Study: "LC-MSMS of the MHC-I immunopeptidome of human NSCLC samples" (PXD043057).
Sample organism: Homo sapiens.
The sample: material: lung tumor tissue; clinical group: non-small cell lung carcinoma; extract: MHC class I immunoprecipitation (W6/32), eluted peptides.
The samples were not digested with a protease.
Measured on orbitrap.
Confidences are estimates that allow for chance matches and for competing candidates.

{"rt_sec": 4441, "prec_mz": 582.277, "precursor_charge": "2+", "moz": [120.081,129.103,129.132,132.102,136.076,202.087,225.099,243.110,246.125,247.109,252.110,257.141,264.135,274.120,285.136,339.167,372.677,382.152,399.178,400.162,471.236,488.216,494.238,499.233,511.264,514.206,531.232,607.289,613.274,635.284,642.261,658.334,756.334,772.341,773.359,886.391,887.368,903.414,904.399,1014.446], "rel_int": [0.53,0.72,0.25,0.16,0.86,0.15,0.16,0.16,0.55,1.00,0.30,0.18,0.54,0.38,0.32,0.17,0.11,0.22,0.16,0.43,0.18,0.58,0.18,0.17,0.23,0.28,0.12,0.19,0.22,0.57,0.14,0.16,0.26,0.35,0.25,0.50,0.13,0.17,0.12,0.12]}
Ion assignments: 120.081 is imm. F; 132.102 is y1+; 136.076 is imm. Y; 243.110 is int NQ; 252.110 is int HN; 257.141 is int FH-CO; 264.135 is a2+; 274.120 is b2-H2O+; 285.136 is int FH; 399.178 is int FHN; 400.162 is int DFH; 488.216 is b4-H2O+; 494.238 is y4-NH3+; 499.233 is int VDFH; 511.264 is y4+; 514.206 is int DFHN; 635.284 is b5-H2O+; 658.334 is y5+; 756.334 is y6-NH3+; 772.341 is b6-H2O+; 773.359 is y6+; 886.391 is b7-H2O+; 887.368 is b7-NH3+; 904.399 is b7+; 1014.446 is b8-H2O+
Call: QYVDFHNQL (very strong)
Modifications: none
Molecular formula: C53H74N14O16
Monoisotopic mass: 1162.5407 Da
Matched intensity: 64%
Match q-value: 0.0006
Protein: DNA excision repair protein ERCC-5 (ERCC5, P28715)
Taxon: Homo sapiens
Measured neutral mass: 1162.539 Da
Order not fixed by the main ion series: Q1-V3, H6-N7